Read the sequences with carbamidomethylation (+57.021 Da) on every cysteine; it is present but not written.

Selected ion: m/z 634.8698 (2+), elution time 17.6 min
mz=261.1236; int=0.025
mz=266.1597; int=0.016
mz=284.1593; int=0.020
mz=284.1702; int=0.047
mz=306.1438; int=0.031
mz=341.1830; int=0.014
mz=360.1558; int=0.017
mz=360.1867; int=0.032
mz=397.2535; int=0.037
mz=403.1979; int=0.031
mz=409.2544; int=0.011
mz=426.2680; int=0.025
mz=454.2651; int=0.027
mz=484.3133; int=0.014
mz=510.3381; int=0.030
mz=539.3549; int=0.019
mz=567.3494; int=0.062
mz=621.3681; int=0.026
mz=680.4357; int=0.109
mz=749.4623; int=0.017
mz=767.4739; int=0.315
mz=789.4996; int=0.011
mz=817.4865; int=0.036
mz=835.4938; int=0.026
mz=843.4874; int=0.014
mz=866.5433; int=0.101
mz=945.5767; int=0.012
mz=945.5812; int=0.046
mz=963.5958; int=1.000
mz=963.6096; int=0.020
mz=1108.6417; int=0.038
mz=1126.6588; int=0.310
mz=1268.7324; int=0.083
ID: AAYPVSGLLIHK
Estimated confidence: 99%
PTMs: none; Elemental formula: C60H97N15O15; Calculated mass: 1267.7289 Da; Precursor mass error: -3.0 ppm; Explained intensity: 86%; Cleavages seen: 7 of 11; From protein: Glycine dehydrogenase (decarboxylating) (gcvP, B2UNH4); Location: 904-915; Protein's organism: Akkermansia muciniphila; Termini: one end was not made by the enzyme
Labelled peaks:
ion	m/z
y2	284.1702
y3	397.2535
y4	510.3381
y7	767.4739
y8	866.5433
y9	963.5958
y10	1126.6588
b3	306.1438
b4	403.1979
y2-H2O	266.1597
y7-H2O	749.4623
y9-H2O	945.5812
y10-H2O	1108.6417
p	1268.7324
int. YP	261.1236
int. PVS	284.1593
int. PVSG	341.1830
int. PVSGL	454.2651
int. PVSGLL	567.3494

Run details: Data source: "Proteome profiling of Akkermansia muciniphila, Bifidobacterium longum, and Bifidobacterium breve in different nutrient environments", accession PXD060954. Sampled organism(s): Akkermansia muciniphila ATCC BAA-835. Conditions of this sample: strain: ATCC BAA-835; treatment: monoculture; medium: BHI base medium; material: cell pellet; time: 24 h. Peptides were produced with trypsin as the protease. Measured on timsTOF Pro.